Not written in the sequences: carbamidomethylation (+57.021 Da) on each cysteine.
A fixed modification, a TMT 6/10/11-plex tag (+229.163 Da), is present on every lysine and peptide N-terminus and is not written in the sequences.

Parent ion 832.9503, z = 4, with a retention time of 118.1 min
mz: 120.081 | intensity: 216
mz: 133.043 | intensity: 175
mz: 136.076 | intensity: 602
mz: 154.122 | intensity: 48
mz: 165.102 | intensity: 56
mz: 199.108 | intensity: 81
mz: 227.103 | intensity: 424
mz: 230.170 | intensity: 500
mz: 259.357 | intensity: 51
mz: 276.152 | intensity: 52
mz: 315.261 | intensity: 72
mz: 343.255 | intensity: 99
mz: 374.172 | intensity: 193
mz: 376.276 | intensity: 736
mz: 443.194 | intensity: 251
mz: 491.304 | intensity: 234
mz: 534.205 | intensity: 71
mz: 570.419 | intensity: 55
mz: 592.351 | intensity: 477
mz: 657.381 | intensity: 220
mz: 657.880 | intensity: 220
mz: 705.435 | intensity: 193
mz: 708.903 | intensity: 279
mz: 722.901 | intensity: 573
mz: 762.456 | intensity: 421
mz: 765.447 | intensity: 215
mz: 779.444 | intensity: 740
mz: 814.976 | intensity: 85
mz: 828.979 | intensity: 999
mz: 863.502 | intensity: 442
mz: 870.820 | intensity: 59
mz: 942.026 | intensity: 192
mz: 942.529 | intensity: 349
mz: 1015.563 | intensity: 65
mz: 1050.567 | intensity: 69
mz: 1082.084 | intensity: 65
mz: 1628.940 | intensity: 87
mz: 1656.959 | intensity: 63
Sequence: LGPSGRPPPGPAMLVPEFCYLTGLTDK
Assignment confidence: secure, 99%
Competing matches: none
Mods: only the fixed ones; Error: -1.3 ppm; Share of listed intensity explained: 86%; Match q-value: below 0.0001; From protein: Piwi-like protein 1 (piwil1, Q8UVX0); Location: 366-392; Organism: Danio rerio; Precursor neutral mass: 3327.772 Da; Residues whose order the peaks leave open: G2-A12, P16-E17, C19-L21
Fragment ions: 120.081 -> immonium F; 133.043 -> immonium C(cam); 136.076 -> immonium Y; 199.108 -> int(PE-CO); 227.103 -> int(PE); 230.170 -> intact tag; 315.261 -> a1; 343.255 -> b1; 374.172 -> int(PEF); 376.276 -> y1; 491.304 -> y2; 534.205 -> int(PEFC); 592.351 -> y3; 657.381 -> b12 2+; 657.880 -> b12 2+ isotope; 705.435 -> y4; 722.901 -> b13 2+; 762.456 -> y5; 779.444 -> b14 2+; 828.979 -> b15 2+; 863.502 -> y6; 942.026 -> b17 2+; 942.529 -> b17 2+ isotope; 1015.563 -> b18 2+; 1656.959 -> b15

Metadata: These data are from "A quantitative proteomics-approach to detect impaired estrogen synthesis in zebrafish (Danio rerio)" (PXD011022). Organism: Danio rerio. Sample details: material: testis; time: 21 days exposure. The proteins had been digested by trypsin. Source instrument: Q Exactive.